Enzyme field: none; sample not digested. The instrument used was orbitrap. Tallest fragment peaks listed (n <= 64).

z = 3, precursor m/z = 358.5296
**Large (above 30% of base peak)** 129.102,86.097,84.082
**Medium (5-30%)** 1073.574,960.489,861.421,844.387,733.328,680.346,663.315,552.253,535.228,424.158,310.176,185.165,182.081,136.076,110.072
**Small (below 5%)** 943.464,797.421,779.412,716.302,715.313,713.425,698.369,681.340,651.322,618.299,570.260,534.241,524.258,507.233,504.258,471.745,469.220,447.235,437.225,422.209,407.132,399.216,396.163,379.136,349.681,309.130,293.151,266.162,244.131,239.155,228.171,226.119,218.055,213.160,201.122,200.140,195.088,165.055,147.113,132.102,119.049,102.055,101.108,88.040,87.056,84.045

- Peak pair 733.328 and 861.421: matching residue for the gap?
  A difference of 128.093 is observed; it matches lysine (K), residue mass 128.095.

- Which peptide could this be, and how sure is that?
  LVKDNGHKY
P(correct): 0.99
Alternatives: none

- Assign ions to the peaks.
  182.081 is y1 +Y, 310.176 is y2 +K, 447.235 is y3 +H, 504.258 is y4 +G, 618.299 is y5 +N, 733.328 is y6 +D, 861.421 is y7 +K, 960.489 is y8 +V, 213.160 is b2 +LV, 293.151 is y2-NH3, 715.313 is y6-H2O, 716.302 is y6-NH3, 844.387 is y7-NH3, 422.209 is y7-H2O^2, 943.464 is y8-NH3, 471.745 is y8-H2O^2, 185.165 is a2, 1073.574 is precursor, 195.088 is GH internal, 228.171 is VK internal, 244.131 is KD internal, 266.162 is HK internal, 309.130 is NGH internal, 424.158 is DNGH internal, 437.225 is NGHK internal, 84.082 is immonium K-NH3, 86.097 is immonium L/I, 87.056 is immonium N, 88.040 is immonium D, 101.108 is immonium K, 110.072 is immonium H, 136.076 is immonium Y

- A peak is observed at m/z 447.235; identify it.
  The annotation at m/z 447.235 is y3, which stands for the last 3 residues (HKY), charge 1+.

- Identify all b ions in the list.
  b2.